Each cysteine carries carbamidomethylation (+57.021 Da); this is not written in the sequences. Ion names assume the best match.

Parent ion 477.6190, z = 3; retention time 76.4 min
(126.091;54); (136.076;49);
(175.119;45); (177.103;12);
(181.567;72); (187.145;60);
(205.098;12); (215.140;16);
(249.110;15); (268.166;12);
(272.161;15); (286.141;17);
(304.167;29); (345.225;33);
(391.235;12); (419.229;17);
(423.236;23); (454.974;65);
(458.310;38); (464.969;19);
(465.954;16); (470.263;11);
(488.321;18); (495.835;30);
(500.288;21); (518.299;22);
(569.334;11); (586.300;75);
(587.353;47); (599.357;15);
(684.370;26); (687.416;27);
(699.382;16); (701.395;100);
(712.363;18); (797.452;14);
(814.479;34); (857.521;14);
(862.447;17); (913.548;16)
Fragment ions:
y1 +R: 175.119
y2 +K[Acetyl]: 345.225
y3 +I: 458.310
y4 +E: 587.353
y5 +N: 701.395
y6 +I: 814.479
y7 +V: 913.548
b2 +TL: 215.140
b3 +G: 272.161
b4 +F: 419.229
b5 +V: 518.299
y5-17: 684.370
y6-17: 797.452
b5-18: 500.288
b6-18: 599.357
a2: 187.145
a4: 391.235
GF-28 internal: 177.103
GF internal: 205.098
GFV internal: 304.167
INEI internal: 470.263
imm K(ac)-17: 126.091
Best hit: TLGFVVINEIK[Acetyl]R (confident)
Modifications: acetylation on K11
Calculated mass: 1429.8293 Da
Precursor mass error: +4.1 ppm
Share of listed intensity explained: 56%
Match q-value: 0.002
Protein: Protein SSD1 (SSD1, P24276)
Species: Saccharomyces cerevisiae
Residues the ladder does not order: T1-L2

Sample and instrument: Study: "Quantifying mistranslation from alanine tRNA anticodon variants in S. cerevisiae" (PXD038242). This one is from Saccharomyces cerevisiae. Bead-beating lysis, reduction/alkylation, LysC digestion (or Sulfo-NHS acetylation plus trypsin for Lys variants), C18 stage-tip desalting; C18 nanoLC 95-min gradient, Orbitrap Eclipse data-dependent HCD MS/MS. Sample conditions: material: cells; medium: medium lacking leucine and uracil. Digest: trypsin. Spectra from Orbitrap Eclipse, fragmentation method HCD.